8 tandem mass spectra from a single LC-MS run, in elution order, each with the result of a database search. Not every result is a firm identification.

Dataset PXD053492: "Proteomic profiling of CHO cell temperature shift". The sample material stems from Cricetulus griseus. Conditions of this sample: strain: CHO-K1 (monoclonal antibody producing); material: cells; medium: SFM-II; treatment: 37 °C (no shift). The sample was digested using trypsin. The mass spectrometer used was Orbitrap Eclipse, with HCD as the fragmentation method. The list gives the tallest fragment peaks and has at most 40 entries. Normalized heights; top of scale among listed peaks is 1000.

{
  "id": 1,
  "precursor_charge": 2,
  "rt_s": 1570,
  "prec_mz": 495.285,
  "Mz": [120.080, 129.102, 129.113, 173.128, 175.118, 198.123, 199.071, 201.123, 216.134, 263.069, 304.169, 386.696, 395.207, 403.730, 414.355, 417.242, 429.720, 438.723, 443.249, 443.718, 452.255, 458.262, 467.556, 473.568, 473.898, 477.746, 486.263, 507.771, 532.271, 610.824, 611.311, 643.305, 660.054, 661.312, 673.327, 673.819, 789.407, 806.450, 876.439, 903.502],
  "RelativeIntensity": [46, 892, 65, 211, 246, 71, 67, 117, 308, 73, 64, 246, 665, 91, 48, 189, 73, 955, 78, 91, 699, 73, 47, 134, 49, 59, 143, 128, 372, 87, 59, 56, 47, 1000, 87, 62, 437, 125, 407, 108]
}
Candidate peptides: no reliable match

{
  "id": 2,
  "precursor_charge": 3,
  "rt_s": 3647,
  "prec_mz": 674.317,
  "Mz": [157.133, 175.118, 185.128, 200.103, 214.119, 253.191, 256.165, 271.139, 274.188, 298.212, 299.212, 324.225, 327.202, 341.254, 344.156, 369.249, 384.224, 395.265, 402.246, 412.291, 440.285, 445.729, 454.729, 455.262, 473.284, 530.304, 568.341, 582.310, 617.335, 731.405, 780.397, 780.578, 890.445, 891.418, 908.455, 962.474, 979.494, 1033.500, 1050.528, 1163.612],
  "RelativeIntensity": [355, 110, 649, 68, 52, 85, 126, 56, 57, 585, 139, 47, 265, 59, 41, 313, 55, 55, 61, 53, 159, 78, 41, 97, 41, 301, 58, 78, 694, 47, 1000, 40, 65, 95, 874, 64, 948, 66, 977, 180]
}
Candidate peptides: unidentified
Seems to contain ions of: ALIAAQYSGAQVR/2 at m/z 674.37, with y1+ 175.118, b2+ 185.128, y2+ 274.188, b3+ 298.212, b4+ 369.249, y3+ 402.246, b5+ 440.285, y4+ 473.284, y5+ 530.304, b6+ 568.341, y6+ 617.335, b7+ 731.405, y7+ 780.397, y8+ 908.455, y9+ 979.494, y10+ 1050.528, y11+ 1163.612

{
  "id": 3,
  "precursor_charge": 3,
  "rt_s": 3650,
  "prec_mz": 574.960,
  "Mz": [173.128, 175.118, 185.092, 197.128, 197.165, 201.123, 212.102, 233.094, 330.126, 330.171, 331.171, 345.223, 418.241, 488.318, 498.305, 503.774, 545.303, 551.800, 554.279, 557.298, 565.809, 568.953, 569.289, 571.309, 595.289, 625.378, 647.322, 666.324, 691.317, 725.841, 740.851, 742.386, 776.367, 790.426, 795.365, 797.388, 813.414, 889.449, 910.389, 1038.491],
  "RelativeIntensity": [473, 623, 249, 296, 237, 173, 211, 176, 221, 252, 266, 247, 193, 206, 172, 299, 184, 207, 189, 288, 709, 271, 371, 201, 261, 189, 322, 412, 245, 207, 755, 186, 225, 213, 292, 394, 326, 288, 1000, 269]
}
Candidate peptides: not identified

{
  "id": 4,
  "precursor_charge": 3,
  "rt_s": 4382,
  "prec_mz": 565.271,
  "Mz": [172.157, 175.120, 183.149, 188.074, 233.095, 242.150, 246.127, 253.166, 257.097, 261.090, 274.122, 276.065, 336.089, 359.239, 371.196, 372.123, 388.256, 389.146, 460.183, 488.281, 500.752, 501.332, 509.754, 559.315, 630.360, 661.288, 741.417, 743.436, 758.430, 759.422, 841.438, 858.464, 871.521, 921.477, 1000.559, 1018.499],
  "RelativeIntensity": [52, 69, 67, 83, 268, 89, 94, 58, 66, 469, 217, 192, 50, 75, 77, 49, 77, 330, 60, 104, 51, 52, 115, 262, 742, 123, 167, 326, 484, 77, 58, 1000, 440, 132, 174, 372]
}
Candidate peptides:
1. AEKM[Oxidation]EAMEQERIGR (prob. 0.30)
2. MAADVFMC[Carbamidomethyl]SPRRPR (prob. 0.10)
The fragments do not clearly separate these candidates.
What each peak is (best match): [(175.120, "y1+"), (389.146, "int(MEQ)"), (460.183, "b8-NH3++"), (500.752, "y8-H2O++"), (501.332, "y4+"), (509.754, "y8++"), (630.360, "y5+"), (758.430, "y6+"), (1018.499, "y8+")]

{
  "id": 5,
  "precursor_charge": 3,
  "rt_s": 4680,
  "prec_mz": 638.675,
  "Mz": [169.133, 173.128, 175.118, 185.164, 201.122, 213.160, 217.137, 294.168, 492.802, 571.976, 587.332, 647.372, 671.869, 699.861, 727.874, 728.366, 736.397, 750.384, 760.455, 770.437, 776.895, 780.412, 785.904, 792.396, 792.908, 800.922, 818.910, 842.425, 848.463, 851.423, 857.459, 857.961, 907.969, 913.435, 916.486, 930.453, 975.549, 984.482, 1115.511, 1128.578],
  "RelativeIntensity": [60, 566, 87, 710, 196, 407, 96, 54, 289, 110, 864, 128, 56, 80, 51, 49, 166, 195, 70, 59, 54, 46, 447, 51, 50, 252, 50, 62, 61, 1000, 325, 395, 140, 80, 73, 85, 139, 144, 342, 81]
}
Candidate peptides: unknown

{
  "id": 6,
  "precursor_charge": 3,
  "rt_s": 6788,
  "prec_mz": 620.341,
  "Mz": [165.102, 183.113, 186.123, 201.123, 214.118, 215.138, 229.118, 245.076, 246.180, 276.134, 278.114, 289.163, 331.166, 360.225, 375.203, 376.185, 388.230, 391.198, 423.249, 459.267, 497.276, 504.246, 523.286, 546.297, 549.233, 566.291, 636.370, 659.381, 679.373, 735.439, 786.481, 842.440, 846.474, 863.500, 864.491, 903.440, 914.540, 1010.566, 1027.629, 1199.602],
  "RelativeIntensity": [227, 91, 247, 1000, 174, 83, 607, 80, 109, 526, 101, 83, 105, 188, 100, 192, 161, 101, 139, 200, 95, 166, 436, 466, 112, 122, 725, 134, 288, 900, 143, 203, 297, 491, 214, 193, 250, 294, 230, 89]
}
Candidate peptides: no reliable match
Seems to contain ions of: DLFQVIYNVK/2 at m/z 619.84, with b2+ 229.118, y2+ 246.180, y3+ 360.225, b3+ 376.185, b4+ 504.246, y4+ 523.286, y5+ 636.370, y6+ 735.439, y7+ 863.500, y8+ 1010.566

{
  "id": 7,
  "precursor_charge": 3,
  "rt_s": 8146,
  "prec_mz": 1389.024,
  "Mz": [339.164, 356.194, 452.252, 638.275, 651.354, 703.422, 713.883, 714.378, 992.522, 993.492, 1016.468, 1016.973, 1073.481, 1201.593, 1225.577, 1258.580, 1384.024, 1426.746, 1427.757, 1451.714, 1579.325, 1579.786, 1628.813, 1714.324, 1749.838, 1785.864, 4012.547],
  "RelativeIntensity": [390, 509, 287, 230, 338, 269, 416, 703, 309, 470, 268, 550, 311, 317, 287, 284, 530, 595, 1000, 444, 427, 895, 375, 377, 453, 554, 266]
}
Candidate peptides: unidentified

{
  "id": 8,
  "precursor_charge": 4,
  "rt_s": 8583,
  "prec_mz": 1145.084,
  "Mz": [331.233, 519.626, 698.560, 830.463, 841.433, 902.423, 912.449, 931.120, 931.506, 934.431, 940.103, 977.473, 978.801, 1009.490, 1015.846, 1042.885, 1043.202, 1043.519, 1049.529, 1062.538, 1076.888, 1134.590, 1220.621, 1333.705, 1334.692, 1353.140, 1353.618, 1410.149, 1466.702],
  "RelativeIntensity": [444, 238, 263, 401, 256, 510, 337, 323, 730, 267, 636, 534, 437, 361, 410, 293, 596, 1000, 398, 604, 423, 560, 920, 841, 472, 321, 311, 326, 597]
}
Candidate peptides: no confident match